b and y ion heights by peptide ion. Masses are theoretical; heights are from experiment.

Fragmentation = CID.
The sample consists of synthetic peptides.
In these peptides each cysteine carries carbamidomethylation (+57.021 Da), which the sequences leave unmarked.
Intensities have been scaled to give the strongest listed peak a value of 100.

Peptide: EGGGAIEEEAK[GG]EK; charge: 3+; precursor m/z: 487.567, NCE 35
259.650		2 y3^2
276.155		4 y2
295.169		3 y4^2
359.690		4 y5^2
372.151		1 b5
424.211		10 y6^2
518.293		6 y3
545.275		100 y8^2
580.793		17 y9^2
589.330		5 y4
609.304		4 y10^2
637.815		14 y11^2
666.326		1 y12^2
718.373		2 y5
847.416		1 y6

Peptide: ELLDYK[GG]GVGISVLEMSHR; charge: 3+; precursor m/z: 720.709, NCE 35
243.134		17 b2
265.629		1 y4^2
312.178		5 y2
330.150		4 y5^2
356.218		9 b3
386.692		8 y6^2
399.210		16 y3
436.226		8 y7^2
438.727		3 b6^2
467.237		4 b7^2
471.245		7 b4
479.742		21 y8^2
516.772		13 b8^2
530.250		28 y4
536.284		7 y9^2
545.282		7 b9^2
564.795		92 y10^2
601.824		8 b10^2
614.329		12 y11^2
634.308		36 b5
642.840		100 y12^2
645.340		14 b11^2
659.293		47 y5
694.875		13 b12^2
751.417		5 b13^2
763.909		87 y13^2
772.377		43 y6
815.938		11 b14^2
845.441		75 y14^2
871.445		16 y7
876.446		16 b6
881.458		11 b15^2
902.954		92 y15^2
924.974		4 b16^2
933.468		8 b7
958.477		26 y8
959.496		47 y16^2
993.504		8 b17^2
1016.038		14 y17^2
1032.536		4 b8
1071.562		7 y9
1089.557		4 b9
1128.583		9 y10
1227.651		3 y11
1284.673		4 y12

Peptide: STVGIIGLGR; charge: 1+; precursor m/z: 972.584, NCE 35
345.224		49 y3
402.246		100 y4
458.261		79 b5
515.330		82 y5
571.345		25 b6
628.366		76 b7
685.436		93 y7
741.451		31 b8
784.504		85 y8
798.472		10 b9
885.552		18 y9

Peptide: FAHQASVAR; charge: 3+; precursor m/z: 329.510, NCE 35
173.116		7 y3^2
175.119		12 y1
216.632		6 y4^2
219.113		7 b2
242.619		7 b4^2
246.156		53 y2
252.150		5 y5^2
278.137		15 b5^2
316.180		5 y6^2
321.653		10 b6^2
345.224		49 y3
356.172		11 b3
371.188		7 b7^2
384.709		27 y7^2
420.228		100 y8^2
432.257		44 y4
484.230		3 b4
503.294		6 y5
555.267		6 b5
631.352		4 y6
642.299		6 b6

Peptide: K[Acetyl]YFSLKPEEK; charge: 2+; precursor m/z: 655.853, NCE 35
276.155		23 y2
334.176		34 b2
405.198		2 y3
453.758		3 b7^2
481.245		38 b3
489.269		8 y8^2
502.251		90 y4
518.279		2 b8^2
568.277		5 b4
570.800		5 y9^2
582.800		2 b9^2
630.346		42 y5
681.361		20 b5
743.430		20 y6
809.456		9 b6
830.462		52 y7
906.508		1 b7
977.530		100 y8
1035.551		57 b8
1140.594		9 y9
1164.594		20 b9

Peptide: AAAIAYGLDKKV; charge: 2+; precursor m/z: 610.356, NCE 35
214.119		25 b3
246.181		24 y2
327.203		21 b4
330.208		1 y6^2
374.276		64 y3
398.240		19 b5
411.740		5 y7^2
447.258		6 y8^2
487.769		5 b10^2
489.303		16 y4
503.800		37 y9^2
539.319		71 y10^2
551.816		28 b11^2
561.303		64 b6
574.837		23 y11^2
602.387		20 y5
618.325		10 b7
659.409		53 y6
731.409		24 b8
822.472		84 y7
846.436		56 b9
893.509		100 y8
974.531		29 b10
1006.593		16 y9
1077.630		8 y10
1102.625		5 b11

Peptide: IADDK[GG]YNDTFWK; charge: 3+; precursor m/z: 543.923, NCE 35
185.128		16 b2
240.634		1 y3^2
300.155		6 b3
329.164		2 b5^2
333.192		10 y2
348.671		3 y5^2
405.693		8 y6^2
410.695		5 b6^2
415.182		8 b4
467.717		11 b7^2
480.261		18 y3
487.224		29 y7^2
525.230		46 b8^2
575.754		10 b9^2
581.308		15 y4
608.293		14 y8^2
649.288		8 b10^2
657.320		8 b5
665.807		16 y9^2
696.335		20 y5
723.320		100 y10^2
742.328		5 b11^2
758.839		74 y11^2
810.378		17 y6
820.384		6 b6
973.441		6 y7

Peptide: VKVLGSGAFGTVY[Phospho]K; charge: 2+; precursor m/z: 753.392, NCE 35
228.171		13 b2
327.239		21 b3
390.142		34 y2
440.323		24 b4
489.211		15 y3
497.345		9 b5
533.734		1 y10^2
584.377		11 b6
590.259		9 y4
639.810		9 y12^2
641.398		9 b7
647.280		31 y5
680.339		3 b13^2
703.858		71 y13^2
712.435		18 b8
794.348		30 y6
859.504		17 b9
865.386		15 y7
916.525		5 b10
922.407		35 y8
1009.439		34 y9
1017.573		10 b11
1066.460		100 y10
1116.641		19 b12
1179.545		66 y11
1278.613		62 y12
1359.671		7 b13

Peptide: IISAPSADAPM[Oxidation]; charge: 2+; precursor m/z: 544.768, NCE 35
166.053		10 y1
227.175		13 b2
263.106		57 y2
314.207		15 b3
334.143		22 y3
385.245		22 b4
449.170		16 y4
482.297		3 b5
520.207		9 y5
569.329		5 b6
607.239		6 y6
640.366		16 b7
704.292		100 y7
755.393		21 b8
775.329		11 y8
826.430		38 b9
862.361		14 y9
923.483		23 b10